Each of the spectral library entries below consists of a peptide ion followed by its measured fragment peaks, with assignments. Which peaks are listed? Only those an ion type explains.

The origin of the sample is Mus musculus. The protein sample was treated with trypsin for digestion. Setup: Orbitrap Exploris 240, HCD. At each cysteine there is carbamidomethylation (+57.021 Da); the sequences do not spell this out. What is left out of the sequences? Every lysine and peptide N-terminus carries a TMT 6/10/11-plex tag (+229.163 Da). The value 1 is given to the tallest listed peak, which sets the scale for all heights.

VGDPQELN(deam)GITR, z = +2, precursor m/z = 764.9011
112.085  0.02 imm R-NH3
158.090  0.03 y1-NH3
175.116  0.14 y1
226.115  0.05 internal PQ
230.167  0.26 cleaved tag
259.136  0.09 y2-NH3
276.162  0.03 y2
286.136  0.01 internal LN(deam)G
301.239  0.10 a1
329.233  0.09 b1
355.156  0.05 internal PQE
386.254  0.04 b2
429.239  0.02 y4-NH3
446.265  0.63 y4
468.238  0.02 internal PQEL
501.279  0.75 b3
544.264  0.02 y5-NH3
561.290  0.03 y5
583.263  0.04 internal PQELN(deam)
598.331  0.02 b4
640.284  0.03 internal PQELN(deam)G
674.371  0.08 y6
698.392  0.02 a5
726.386  0.07 b5
755.894  0.01 prec-H2O²⁺
803.413  0.02 y7
827.431  0.03 a6
855.427  0.12 b6
968.506  0.03 b7
1010.509  0.04 y9-H2O
1011.488  0.03 y9-NH3
1028.519  1.00 y9
1083.534  0.13 b8
1140.554  0.09 b9
1143.542  0.01 y10
1200.564  0.07 y11
1225.641  0.02 a10
1253.634  0.02 b10
Confidence: almost certain, 99%

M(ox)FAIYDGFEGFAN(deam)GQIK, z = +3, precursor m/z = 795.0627
120.079  1.00 imm F
136.074  0.35 imm Y
173.053  0.03 internal DG
177.100  0.12 internal GF-CO
187.069  0.06 internal EG
205.094  0.07 internal GF
230.166  0.24 cleaved tag
244.089  0.03 internal AN(deam)G
277.114  0.04 internal FE
279.093  0.06 internal YD
301.110  0.05 internal N(deam)GQ
316.124  0.03 internal GFE-H2O
334.134  0.04 internal GFE
336.114  0.05 internal YDG
376.270  0.51 y1
489.352  0.23 y2
524.266  0.06 b2
531.305  0.12 b3-CH4SO
595.301  0.28 b3
600.382  0.04 y3-NH3
617.408  0.08 y3
644.387  0.17 b4-CH4SO
657.405  0.03 y4-NH3
674.428  0.26 y4
680.389  0.05 a4
708.383  0.41 b4
789.453  0.30 y5
807.446  0.05 b5-CH4SO
860.490  0.17 y6
871.444  0.06 b5
922.471  0.09 b6-CH4SO
979.490  0.11 b7-CH4SO
986.467  0.09 b6
1007.555  0.03 y7
1043.488  0.22 b7
1064.572  0.04 y8
1126.553  0.03 b8-CH4SO
1190.559  0.03 b8
1312.620  0.03 b10-CH4SO
Confidence: almost certain, 99%

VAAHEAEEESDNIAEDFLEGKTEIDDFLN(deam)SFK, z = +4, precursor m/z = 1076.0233
110.070  0.30 imm H
230.166  0.80 cleaved tag
369.205  0.44 b5²⁺
376.270  0.46 y1
404.724  0.28 b6²⁺
469.243  0.73 b7²⁺
471.306  0.48 b3
523.337  0.21 y2
533.764  0.58 b8²⁺
598.282  0.52 b9²⁺
608.364  0.28 b4
610.366  1.00 y3
641.798  0.17 b10²⁺
699.313  0.63 b11²⁺
699.813  0.69 b11²⁺ 13C
725.390  0.62 y4
737.402  0.54 b5
747.826  0.50 b12-NH3²⁺
756.330  0.36 b12²⁺
756.833  0.48 b12²⁺ 13C
808.437  0.28 b6
838.473  0.20 y5
937.480  0.24 b7
985.544  0.28 y6
1230.620  0.21 y17-NH3²⁺
Confidence: almost certain, 99%

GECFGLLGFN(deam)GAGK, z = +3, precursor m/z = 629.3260
120.079  0.90 imm F
145.059  0.02 internal N(deam)G-CO
171.110  0.03 internal GL
173.053  0.10 internal N(deam)G
177.099  0.16 internal FG-CO
205.094  0.04 internal FG
230.166  0.23 cleaved tag
244.089  0.02 internal N(deam)GA
263.099  0.02 internal FN(deam)
376.269  0.20 y1
416.227  0.09 b2
433.290  0.53 y2
504.326  0.27 y3
548.261  0.04 a3
558.243  0.02 b3-H2O
561.347  0.40 y4
576.256  0.32 b3
659.346  0.04 y5-NH3
676.371  0.54 y5
695.326  0.10 a4
723.320  0.15 b4
752.347  0.07 a5
780.341  1.00 b5
823.436  0.05 y6
865.429  0.38 a6
880.457  0.14 y7
893.423  0.61 b6
978.515  0.03 a7
1006.504  0.09 b7
1063.523  0.12 b8
Confidence: almost certain, 99%